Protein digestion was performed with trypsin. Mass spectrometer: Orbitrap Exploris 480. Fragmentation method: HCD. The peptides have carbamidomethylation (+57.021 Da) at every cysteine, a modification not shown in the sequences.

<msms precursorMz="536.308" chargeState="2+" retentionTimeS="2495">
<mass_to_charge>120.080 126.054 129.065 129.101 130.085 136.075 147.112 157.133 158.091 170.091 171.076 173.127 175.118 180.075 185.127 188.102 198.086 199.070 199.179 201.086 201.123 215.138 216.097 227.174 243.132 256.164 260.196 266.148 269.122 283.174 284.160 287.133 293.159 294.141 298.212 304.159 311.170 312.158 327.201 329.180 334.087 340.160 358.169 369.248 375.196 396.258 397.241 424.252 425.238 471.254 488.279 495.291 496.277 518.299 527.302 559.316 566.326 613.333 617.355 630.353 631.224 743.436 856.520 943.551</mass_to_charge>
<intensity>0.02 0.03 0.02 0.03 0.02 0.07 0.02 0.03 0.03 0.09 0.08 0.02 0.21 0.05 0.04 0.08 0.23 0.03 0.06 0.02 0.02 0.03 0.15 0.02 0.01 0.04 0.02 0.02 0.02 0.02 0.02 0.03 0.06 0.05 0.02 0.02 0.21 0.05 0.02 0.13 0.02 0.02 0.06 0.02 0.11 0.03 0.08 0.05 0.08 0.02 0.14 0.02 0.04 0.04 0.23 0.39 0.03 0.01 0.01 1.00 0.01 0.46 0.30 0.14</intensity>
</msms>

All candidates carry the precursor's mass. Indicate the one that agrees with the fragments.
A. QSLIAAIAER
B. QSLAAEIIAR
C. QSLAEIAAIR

Option A. Matches (b and y ions) = 11 for A, 7 for B and 6 for C.

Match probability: 99%
Matched peaks:
internal IA-CO	157.133
y1-NH3	158.091
internal SL-CO	173.127
y1	175.118
internal IA	185.127
a2	188.102
b2-H2O	198.086
b2-NH3	199.070
internal LI-CO	199.179
internal AE	201.086
internal SL	201.123
b2	216.097
internal LI	227.174
internal IAA	256.164
y2-NH3	287.133
internal LIA	298.212
y2	304.159
b3-H2O	311.170
internal AAIA	327.201
b3	329.180
y3-NH3	358.169
internal LIAA	369.248
y3	375.196
b4-H2O	424.252
b4-NH3	425.238
y4-NH3	471.254
y4	488.279
b5-H2O	495.291
b5-NH3	496.277
parent-H2O^2	527.302
y5	559.316
b6-H2O	566.326
y6	630.353
y7	743.436
y8	856.520
y9	943.551